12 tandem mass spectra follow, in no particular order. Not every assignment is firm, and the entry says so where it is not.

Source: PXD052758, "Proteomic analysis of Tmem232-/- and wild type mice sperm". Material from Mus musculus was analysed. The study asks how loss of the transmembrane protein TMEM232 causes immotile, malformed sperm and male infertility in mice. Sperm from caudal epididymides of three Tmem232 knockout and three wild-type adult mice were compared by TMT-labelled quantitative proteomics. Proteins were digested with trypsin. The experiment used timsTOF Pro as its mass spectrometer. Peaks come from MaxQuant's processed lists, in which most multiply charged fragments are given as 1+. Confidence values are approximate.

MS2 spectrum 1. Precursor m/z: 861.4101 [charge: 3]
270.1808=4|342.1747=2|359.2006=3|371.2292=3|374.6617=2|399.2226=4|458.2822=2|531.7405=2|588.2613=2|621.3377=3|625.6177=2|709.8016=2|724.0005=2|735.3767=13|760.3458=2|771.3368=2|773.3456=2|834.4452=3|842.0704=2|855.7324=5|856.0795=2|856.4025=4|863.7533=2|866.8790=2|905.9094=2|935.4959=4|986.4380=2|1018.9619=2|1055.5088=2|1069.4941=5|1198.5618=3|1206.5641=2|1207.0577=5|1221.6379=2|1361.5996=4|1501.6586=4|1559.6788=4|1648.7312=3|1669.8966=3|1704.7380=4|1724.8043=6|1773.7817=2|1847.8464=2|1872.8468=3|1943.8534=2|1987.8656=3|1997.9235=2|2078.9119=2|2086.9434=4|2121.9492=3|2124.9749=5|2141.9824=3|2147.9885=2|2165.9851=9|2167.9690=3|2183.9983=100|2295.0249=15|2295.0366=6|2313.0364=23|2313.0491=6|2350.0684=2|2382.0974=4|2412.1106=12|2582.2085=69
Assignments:
* 359.2006 = y3 +PSR
* 621.3377 = y5 +YV
* 735.3767 = y6 +N
* 834.4452 = y7 +V
* 935.4959 = y8 +T
* 1221.6379 = y11 +GTQ
* 1773.7817 = y16
* 1872.8468 = y17 +V
* 1987.8656 = y18 +D
* 2086.9434 = y19 +V
* 2183.9983 = y20 +P
* 2313.0364 = y21 +E
* 2412.1106 = y22 +V
* 1206.5641 = y22^2
* 270.1808 = b3 +GLV
* 399.2226 = b4 +E
* 1361.5996 = b13
* 1847.8464 = b18
* 2124.9749 = b20 +NY
* 342.1747 = y3-NH3
* 2165.9851 = y20-H2O
* 2295.0249 = y21-H2O
* 1501.6586 = b15-H2O
* 1943.8534 = b19-H2O
* 371.2292 = a4
* 855.7324 = prec-NH3^3
* 2582.2085 = prec
* 1207.0577 = y22^2 isotope
What it could be:
1. GLVEPVDVVDNADGTQTVNYVPSR with a potassium ion in place of a proton (+37.956 Da); the site is not settled (high)
Protein: Filamin-A (Flna, Q8BTM8)
Observed mass: 2581.208 Da

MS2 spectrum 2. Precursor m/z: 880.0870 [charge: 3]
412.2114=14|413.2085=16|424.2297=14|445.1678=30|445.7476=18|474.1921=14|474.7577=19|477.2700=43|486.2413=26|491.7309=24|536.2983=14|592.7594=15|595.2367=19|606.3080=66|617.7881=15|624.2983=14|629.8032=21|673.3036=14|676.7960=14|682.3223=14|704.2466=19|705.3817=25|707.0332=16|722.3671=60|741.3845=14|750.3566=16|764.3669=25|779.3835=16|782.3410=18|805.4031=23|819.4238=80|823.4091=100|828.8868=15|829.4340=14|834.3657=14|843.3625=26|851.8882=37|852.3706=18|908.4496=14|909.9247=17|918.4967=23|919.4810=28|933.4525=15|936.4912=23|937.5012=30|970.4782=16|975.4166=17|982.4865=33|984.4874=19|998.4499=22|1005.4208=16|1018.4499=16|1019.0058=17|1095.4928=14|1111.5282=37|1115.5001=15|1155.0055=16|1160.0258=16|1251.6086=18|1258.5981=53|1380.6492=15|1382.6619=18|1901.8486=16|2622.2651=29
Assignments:
* 477.2700 = y5
* 606.3080 = y6 +E
* 705.3817 = y7 +V
* 819.4238 = y8 +N
* 982.4865 = y9 +Y
* 1111.5282 = y10 +E
* 1258.5981 = y11 +F
* 629.8032 = y11^2
* 851.8882 = y16^2
* 536.2983 = b4
* 722.3671 = b6 +GE
* 823.4091 = b7 +T
* 412.2114 = b7^2
* 936.4912 = b8 +I
* 1380.6492 = b13
* 764.3669 = b14^2 +F
* 828.8868 = b15^2 +E
* 843.3625 = y16-NH3^2
* 805.4031 = b7-H2O
* 918.4967 = b8-H2O
* 617.7881 = b12-H2O^2
* 682.3223 = b13-NH3^2
What it could be:
1. HVWLGETIN[Deamidated]GGSQFEYNVEGVSSK (low)
2. HVWLGETINGGSQ[Deamidated]FEYNVEGVSSK (very low)
Too few site-determining ions to place the modification firmly.
Protein: Collagen alpha-2(I) chain (Col1a2, Q01149)
Observed mass: 2637.239 Da

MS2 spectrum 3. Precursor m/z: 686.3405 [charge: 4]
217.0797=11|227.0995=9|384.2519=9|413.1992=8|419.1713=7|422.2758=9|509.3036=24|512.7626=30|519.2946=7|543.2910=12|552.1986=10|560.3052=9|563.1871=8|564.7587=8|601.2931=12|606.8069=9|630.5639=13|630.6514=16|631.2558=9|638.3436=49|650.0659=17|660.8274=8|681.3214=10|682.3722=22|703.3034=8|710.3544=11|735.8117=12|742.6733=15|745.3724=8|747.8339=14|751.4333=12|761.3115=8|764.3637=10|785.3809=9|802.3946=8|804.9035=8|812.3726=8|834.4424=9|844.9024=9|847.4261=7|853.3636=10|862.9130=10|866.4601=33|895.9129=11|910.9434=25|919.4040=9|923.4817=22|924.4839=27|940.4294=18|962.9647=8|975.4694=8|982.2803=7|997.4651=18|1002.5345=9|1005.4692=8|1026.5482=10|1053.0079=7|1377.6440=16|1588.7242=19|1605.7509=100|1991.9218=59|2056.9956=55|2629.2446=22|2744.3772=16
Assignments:
* 422.2758 = y3 +FKK
* 509.3036 = y4 +S
* 638.3436 = y5 +E
* 751.4333 = y6 +L
* 866.4601 = y7 +D
* 923.4817 = y8 +G
* 512.7626 = y9^2 +T
* 2629.2446 = y24
* 1377.6440 = b13
* 1605.7509 = b15 +LD
* 1991.9218 = b19
* 560.3052 = y10-H2O^2
* 862.9130 = y15-H2O^2
* 975.4694 = y18-H2O^2
What it could be:
1. LTLVC[Carbamidomethyl]STAPGPLELDLTGDLESFKK, carrying a calcium ion in place of two protons (+37.947 Da) at an undetermined site (low)
Observed mass: 2741.333 Da

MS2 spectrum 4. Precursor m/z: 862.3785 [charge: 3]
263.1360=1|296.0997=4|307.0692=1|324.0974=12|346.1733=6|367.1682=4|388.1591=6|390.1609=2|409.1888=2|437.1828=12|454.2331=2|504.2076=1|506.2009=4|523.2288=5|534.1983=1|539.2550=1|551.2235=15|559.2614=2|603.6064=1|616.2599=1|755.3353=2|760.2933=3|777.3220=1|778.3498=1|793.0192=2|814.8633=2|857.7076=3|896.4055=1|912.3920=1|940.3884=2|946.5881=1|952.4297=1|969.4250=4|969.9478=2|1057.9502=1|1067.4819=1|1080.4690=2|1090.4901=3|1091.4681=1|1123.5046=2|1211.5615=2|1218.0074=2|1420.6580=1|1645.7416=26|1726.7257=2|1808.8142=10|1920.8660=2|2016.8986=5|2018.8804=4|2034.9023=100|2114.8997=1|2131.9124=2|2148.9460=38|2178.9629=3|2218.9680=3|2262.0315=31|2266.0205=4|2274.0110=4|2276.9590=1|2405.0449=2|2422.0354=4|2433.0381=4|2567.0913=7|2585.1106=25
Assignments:
* 367.1682 = y3 +PHN
* 755.3353 = y6 +NHH
* 1090.4901 = y9 +PTH
* 1645.7416 = y14
* 1808.8142 = y15 +Y
* 969.4250 = y16^2 +E
* 2034.9023 = y17 +P
* 2148.9460 = y18 +N
* 2262.0315 = y19 +L
* 2422.0354 = y20 +C[Carbamidomethyl]
* 324.0974 = b2 +YC[Carbamidomethyl]
* 437.1828 = b3 +L
* 551.2235 = b4 +N
* 777.3220 = b6 +PE
* 940.3884 = b7 +Y
* 2218.9680 = b18
* 814.8633 = y14-NH3^2
* 896.4055 = y15-NH3^2
* 2016.8986 = y17-H2O
* 2131.9124 = y18-NH3
* 2405.0449 = y20-NH3
* 534.1983 = b4-NH3
* 760.2933 = b6-NH3
* 409.1888 = a3
* 523.2288 = a4
* 912.3920 = a7
* 2585.1106 = prec
* 504.2076 = internal-NPEY
* 616.2599 = internal-PEYPE
What it could be:
1. YC[Carbamidomethyl]LNPEYPELSEPTHNHHPHN (very high)
Precursor mass error: -2.0 ppm
Intensity explained: 79%
Bonds covered: 10 of 20
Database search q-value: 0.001
Protein: Calponin-1 (Cnn1, Q08091)
Observed mass: 2584.114 Da

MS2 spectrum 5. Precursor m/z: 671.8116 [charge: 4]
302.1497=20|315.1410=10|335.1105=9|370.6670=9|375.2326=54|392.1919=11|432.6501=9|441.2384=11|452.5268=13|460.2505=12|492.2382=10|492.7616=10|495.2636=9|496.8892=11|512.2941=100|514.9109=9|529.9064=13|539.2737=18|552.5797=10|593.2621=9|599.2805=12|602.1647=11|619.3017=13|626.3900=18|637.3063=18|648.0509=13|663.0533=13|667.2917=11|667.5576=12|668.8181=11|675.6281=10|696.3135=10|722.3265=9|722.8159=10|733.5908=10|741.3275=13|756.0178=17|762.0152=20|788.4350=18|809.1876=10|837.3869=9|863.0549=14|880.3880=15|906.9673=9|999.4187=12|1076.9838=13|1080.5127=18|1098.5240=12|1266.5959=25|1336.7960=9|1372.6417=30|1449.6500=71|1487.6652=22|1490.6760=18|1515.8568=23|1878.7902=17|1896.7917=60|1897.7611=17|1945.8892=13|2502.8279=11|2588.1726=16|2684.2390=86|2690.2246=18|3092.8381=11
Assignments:
* 375.2326 = y3 +LSR
* 512.2941 = y4 +H
* 788.4350 = y6 +YL
* 599.2805 = y9^2 +MYD
* 1449.6500 = y11 +HD
* 837.3869 = y13^2 +SH
* 762.0152 = y19^3
* 863.0549 = y22^3 +GFV
* 302.1497 = b3 +PGF
* 370.6670 = b7^2
* 1098.5240 = b11
* 1372.6417 = b13 +HH
* 1487.6652 = b14 +D
* 1896.7917 = b17 +MYD
* 495.2636 = y4-NH3
* 722.3265 = b7-H2O
* 880.3880 = b9-H2O
* 1080.5127 = b11-H2O
* 1878.7902 = b17-H2O
* 667.5576 = prec-NH3^4
* 2684.2390 = prec
What it could be:
1. PGFVHSDGTISHHDMYDYLHLSR (very high)
Precursor mass error: -2.4 ppm
Intensity explained: 53%
Bonds covered: 12 of 22
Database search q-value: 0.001
Protein: Platelet-activating factor acetylhydrolase IB subunit alpha1 (Pafah1b3, Q61205)
Observed mass: 2683.217 Da

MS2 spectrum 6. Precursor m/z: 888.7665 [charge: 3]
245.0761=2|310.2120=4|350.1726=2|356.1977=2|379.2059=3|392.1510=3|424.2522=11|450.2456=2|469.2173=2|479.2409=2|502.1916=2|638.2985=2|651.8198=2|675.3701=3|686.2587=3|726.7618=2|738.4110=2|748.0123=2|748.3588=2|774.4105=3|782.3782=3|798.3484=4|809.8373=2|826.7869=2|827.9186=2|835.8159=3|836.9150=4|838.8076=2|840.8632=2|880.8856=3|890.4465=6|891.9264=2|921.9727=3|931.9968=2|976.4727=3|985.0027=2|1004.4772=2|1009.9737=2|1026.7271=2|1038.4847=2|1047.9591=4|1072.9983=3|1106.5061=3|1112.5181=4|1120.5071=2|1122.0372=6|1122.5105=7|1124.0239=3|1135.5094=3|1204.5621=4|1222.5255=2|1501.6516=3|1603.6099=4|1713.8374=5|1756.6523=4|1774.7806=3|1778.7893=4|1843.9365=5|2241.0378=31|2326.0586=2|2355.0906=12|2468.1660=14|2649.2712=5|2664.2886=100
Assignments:
* 675.3701 = y6
* 976.4727 = y9 +EGD
* 1204.5621 = y11 +VE
* 1501.6516 = y13 +C[Carbamidomethyl]H
* 1713.8374 = y15 +VI
* 2241.0378 = y20
* 2355.0906 = y21 +N
* 2468.1660 = y22 +L
* 310.2120 = b3 +PVL
* 424.2522 = b4 +N
* 1112.5181 = y20-NH3^2
* 2664.2886 = prec
What it could be:
1. PVLNPATEEVIC[Carbamidomethyl]HVEEGDKADVDK (high)
Precursor mass error: +1.1 ppm
Intensity explained: 56%
Bonds covered: 8 of 23
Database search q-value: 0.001
Observed mass: 2663.278 Da

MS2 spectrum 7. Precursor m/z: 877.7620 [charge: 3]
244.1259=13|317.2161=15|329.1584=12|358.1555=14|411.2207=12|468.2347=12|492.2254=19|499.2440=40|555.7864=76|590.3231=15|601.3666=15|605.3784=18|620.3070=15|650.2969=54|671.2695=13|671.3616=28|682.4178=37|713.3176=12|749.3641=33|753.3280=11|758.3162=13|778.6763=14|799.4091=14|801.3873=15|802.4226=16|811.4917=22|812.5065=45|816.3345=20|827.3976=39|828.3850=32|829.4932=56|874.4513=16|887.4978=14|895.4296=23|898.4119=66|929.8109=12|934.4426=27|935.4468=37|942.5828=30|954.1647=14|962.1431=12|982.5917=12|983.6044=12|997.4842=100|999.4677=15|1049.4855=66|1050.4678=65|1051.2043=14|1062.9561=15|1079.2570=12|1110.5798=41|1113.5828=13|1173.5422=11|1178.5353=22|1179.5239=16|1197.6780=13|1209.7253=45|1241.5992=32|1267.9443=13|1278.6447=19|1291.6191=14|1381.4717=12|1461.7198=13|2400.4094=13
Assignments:
* 492.2254 = y4
* 650.2969 = y6 +SA
* 749.3641 = y7 +V
* 934.4426 = y9 +GQ
* 1049.4855 = y10 +N[Deamidated]
* 1178.5353 = y11 +E
* 1291.6191 = y12 +L
* 898.4119 = b8
* 997.4842 = b9 +V
* 1110.5798 = b10 +L
* 1241.5992 = b11 +M
What it could be:
1. TPEIQEEAVLMVLEN[Deamidated]GQVSAEESK (high)
Precursor mass error: +0.3 ppm
Intensity explained: 30%
Bonds covered: 11 of 23
Protein: Caldesmon 1 (Cald1, E9QA15)
Observed mass: 2630.264 Da

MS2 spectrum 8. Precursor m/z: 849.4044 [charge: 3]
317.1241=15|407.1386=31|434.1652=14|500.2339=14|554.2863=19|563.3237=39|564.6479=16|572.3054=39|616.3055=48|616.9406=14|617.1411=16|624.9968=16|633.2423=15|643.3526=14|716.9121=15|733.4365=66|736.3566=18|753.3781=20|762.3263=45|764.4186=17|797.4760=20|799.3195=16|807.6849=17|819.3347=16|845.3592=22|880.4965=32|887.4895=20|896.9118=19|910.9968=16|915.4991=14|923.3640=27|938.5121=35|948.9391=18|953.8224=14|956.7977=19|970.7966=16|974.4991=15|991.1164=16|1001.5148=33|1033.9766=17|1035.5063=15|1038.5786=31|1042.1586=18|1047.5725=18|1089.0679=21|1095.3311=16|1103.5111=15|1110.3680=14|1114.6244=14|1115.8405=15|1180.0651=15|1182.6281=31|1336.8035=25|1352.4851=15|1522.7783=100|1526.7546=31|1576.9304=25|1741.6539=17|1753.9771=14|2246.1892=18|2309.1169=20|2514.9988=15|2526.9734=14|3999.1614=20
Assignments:
* 563.3237 = y4
* 733.4365 = y6 +GL
* 880.4965 = y7 +F
* 1038.5786 = y9 +TG
* 1182.6281 = y11 +GS
* 1522.7783 = y14 +PQD
* 616.3055 = b6
* 753.3781 = y14-NH3^2
What it could be:
1. FNPSAVYEDPQDGSTGFGLFQIR via the M+1 peak (high)
Intensity explained: 26%
Bonds covered: 7 of 22
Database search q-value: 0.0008
Protein: Lysozyme-like protein 4 (Lyzl4, Q9D925)
Observed mass: 2545.191 Da (M+1 peak)

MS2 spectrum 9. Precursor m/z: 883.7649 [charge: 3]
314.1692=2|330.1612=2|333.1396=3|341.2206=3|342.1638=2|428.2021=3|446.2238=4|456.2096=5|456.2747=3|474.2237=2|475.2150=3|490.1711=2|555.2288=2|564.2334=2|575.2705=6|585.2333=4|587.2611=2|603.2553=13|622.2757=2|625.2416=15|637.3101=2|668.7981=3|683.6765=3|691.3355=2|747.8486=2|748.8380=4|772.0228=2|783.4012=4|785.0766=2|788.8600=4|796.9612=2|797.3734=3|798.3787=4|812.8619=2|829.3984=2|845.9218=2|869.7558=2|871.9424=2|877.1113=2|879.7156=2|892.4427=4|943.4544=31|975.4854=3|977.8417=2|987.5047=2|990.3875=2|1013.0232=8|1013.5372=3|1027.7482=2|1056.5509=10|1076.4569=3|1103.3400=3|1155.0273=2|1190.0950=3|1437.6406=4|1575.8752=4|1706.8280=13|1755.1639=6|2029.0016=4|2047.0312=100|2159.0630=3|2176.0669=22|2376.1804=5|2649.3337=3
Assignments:
* 341.2206 = y3 +PPK
* 943.4544 = y8
* 1056.5509 = y9 +L
* 975.4854 = y18^2
* 2047.0312 = y19 +P
* 2176.0669 = y20 +E
* 2376.1804 = y22 +SL
* 474.2237 = b5
* 603.2553 = b6 +E
* 797.3734 = b8 +PP
* 1076.4569 = b11 +AAD[Cation:Na]
* 1437.6406 = b14 +LFT
* 1706.8280 = b17 +GVL
* 829.3984 = y7-NH3
* 2029.0016 = y19-H2O
* 2159.0630 = y20-NH3
* 456.2096 = b5-H2O
* 446.2238 = a5
* 575.2705 = a6
What it could be:
1. ASDSLEPPAADLFTGVLPNNYNPPK plus a sodium ion in place of a proton (+21.982 Da), site not determined (low)
Observed mass: 2648.273 Da

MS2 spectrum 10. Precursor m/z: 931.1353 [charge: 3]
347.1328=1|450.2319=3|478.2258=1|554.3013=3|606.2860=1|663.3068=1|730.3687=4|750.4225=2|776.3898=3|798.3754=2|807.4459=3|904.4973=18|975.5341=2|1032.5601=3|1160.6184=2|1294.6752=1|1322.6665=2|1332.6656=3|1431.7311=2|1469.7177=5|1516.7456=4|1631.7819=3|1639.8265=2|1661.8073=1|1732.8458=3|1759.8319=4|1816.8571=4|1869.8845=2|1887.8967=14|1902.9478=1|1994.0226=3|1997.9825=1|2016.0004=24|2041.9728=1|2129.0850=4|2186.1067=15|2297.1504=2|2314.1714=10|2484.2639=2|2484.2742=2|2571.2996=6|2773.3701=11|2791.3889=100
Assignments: none made
What it could be: unassigned
Observed mass: 2790.384 Da

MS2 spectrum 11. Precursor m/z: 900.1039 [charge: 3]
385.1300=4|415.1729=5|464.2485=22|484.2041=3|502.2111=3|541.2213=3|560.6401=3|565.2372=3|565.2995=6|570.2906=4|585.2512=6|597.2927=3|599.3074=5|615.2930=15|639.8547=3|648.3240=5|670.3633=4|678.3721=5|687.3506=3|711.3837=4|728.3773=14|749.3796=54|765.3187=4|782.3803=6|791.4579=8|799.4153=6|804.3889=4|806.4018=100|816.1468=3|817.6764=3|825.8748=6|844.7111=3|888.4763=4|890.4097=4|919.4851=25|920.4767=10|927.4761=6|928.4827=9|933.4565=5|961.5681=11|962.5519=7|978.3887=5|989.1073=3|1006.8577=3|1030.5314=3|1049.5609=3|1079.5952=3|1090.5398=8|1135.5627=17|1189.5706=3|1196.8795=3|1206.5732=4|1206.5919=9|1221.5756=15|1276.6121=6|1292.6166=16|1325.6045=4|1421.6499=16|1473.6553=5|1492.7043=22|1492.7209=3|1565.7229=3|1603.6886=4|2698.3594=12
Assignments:
* 464.2485 = y4
* 565.2995 = y5 +T
* 749.3796 = y7 +PS
* 806.4018 = y8 +G
* 919.4851 = y9 +L
* 1135.5627 = y11 +SE
* 1206.5919 = y12 +A
* 502.2111 = b5
* 615.2930 = b6 +L
* 728.3773 = b7 +L
* 799.4153 = b8 +A
* 927.4761 = b9 +Q
* 1090.5398 = b10 +Y
* 1221.5756 = b11 +M
* 1292.6166 = b12 +A
* 1421.6499 = b13 +E
* 1492.7043 = b14 +A
* 1030.5314 = y10-H2O
* 1189.5706 = y12-NH3
* 484.2041 = b5-H2O
* 597.2927 = b6-H2O
* 782.3803 = b8-NH3
What it could be:
1. VTN[Deamidated]GELLAQYMAEAASELGPSTPYGK (high)
Precursor mass error: +2.0 ppm
Intensity explained: 65%
Bonds covered: 16 of 25
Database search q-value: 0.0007
Protein: Endophilin-B2 (Sh3glb2, Q8R3V5)
Observed mass: 2697.290 Da

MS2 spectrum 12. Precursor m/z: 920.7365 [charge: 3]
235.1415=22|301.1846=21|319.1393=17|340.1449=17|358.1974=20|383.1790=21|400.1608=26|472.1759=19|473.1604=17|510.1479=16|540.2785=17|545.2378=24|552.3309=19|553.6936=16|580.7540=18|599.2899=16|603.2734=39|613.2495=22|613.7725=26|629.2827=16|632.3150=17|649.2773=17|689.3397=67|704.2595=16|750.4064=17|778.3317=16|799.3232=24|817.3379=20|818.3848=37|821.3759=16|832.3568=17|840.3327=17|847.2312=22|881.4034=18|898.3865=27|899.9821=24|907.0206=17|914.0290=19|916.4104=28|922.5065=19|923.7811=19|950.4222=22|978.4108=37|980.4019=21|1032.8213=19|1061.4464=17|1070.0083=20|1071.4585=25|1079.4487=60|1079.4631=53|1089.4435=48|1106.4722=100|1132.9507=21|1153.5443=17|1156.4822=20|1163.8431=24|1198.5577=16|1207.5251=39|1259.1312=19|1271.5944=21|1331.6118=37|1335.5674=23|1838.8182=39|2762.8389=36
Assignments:
* 632.3150 = y5
* 689.3397 = y6 +G
* 818.3848 = y7 +E
* 978.4108 = y8 +C[Carbamidomethyl]
* 1106.4722 = y9 +Q
* 603.2734 = y10^2 +V
* 817.3379 = b7
* 916.4104 = b8 +V
* 1079.4631 = b9 +Y
* 613.7725 = b10^2 +F
* 778.3317 = b13^2 +AEE
* 1089.4435 = y9-NH3
* 832.3568 = y14-H2O^2
* 1271.5944 = y21-H2O^2
* 799.3232 = b7-H2O
* 400.1608 = b7-H2O^2
* 898.3865 = b8-H2O
* 1061.4464 = b9-H2O
* 1156.4822 = b20-H2O^2
What it could be:
1. C[Pyro-carbamidomethyl]GVC[Carbamidomethyl]QKTVYFAEEVQC[Carbamidomethyl]EGNSFHK (moderate)
Observed mass: 2759.188 Da